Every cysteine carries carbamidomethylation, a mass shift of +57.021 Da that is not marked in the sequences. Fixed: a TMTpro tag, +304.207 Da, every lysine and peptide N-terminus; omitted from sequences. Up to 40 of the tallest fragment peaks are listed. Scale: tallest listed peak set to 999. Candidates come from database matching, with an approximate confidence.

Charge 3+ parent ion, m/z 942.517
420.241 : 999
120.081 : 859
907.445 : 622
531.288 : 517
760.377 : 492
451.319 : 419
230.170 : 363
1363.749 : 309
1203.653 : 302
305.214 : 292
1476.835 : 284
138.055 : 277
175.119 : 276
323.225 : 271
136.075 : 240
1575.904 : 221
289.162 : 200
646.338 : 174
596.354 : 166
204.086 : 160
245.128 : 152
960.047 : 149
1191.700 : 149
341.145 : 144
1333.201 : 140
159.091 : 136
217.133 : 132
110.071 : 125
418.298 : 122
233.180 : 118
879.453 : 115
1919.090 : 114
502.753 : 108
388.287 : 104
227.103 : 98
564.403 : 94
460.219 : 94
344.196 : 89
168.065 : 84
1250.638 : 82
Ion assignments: 175.119 y1 +R, 289.162 y2 +N, 531.288 y4 +LE, 1191.700 y7 +KID, 596.354 y7^2, 1363.749 y9 +GN(deam), 1476.835 y10 +L, 1575.904 y11 +V, 1919.090 y14 +PFV, 960.047 y14^2, 1203.653 y18^2, 420.241 b1 +D, 646.338 b3 +PE, 760.377 b4 +N, 907.445 b5 +F, 1250.638 b8 +PFV, 879.453 a5, 217.133 internal FP-28, 227.103 internal PE, 245.128 internal FP, 341.145 internal PEN, 344.196 internal PFV, 120.081 immonium F, 305.214 tag ion
Peptide candidates:
  DPENFPFVVLGN(deam)KIDLENR - 0.99
PTMs: deamidation on N12; Share of listed intensity explained: 71%; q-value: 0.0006; Protein match: Ras-related protein Rab-7a (RAB7A, P51149); Protein positions: 114-132; Taxon: Homo sapiens; Stretches of unproven order: P2-E3, P6-V8, G11-N12, K13-D15, L16-E17

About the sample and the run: Organism of origin: Homo sapiens. Protease for the digest: trypsin. Mass spectrometer Orbitrap Exploris 480, fragmentation HCD.